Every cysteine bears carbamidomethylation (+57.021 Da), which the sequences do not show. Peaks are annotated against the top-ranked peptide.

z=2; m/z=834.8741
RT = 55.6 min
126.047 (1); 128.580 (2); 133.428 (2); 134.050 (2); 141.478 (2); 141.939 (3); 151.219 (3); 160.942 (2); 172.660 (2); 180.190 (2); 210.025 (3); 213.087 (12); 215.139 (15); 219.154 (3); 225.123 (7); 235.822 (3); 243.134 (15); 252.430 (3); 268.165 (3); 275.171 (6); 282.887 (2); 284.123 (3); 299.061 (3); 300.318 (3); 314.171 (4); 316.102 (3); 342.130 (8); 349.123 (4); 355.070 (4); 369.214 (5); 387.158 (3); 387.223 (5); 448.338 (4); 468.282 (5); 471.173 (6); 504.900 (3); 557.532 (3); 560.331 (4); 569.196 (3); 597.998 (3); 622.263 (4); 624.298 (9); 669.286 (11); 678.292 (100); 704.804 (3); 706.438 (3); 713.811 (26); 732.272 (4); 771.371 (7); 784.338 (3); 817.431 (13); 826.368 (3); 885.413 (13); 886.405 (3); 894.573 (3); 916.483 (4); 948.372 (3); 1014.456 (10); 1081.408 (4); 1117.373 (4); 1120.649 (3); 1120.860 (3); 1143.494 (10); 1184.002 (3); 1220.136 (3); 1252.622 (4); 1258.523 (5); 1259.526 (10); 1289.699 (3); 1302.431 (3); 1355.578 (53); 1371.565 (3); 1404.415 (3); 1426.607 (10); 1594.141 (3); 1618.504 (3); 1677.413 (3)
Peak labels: 275.171 is y3; 624.298 is y6; 771.371 is y7; 885.413 is y8; 1014.456 is y9; 1143.494 is y10; 1258.523 is y11; 1355.578 is y12; 678.292 is y12++; 1426.607 is y13; 713.811 is y13++; 243.134 is b2; 314.171 is b3; 784.338 is b7; 669.286 is y12-H2O++; 704.804 is y13-H2O++; 225.123 is b2-H2O; 215.139 is a2; 826.368 is precursor-NH3++; 213.087 is PD internal; 284.123 is APD internal; 342.130 is PDE internal; 471.173 is PDEE internal
Proposed sequence: ELAPDEENFYADGAK
Est. probability: 99%
Modified residues: none; Formula: C73H105N17O28; Error: +1.3 ppm; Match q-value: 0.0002; Protein match: Rubrerythrin diiron-binding domain-containing protein (cbdbA113, A0A916KLN1); Residues: 76-90; Observed mass: 1667.734 Da

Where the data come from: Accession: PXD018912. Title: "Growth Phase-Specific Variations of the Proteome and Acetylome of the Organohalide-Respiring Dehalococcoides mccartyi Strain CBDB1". Origin (species): Dehalococcoides mccartyi CBDB1. Sample conditions: strain: CBDB1; material: cells; medium: carbonate-buffered synthetic medium with acetate, hydrogen and 1,2,3-trichlorobenzene. Protease for the digest: trypsin.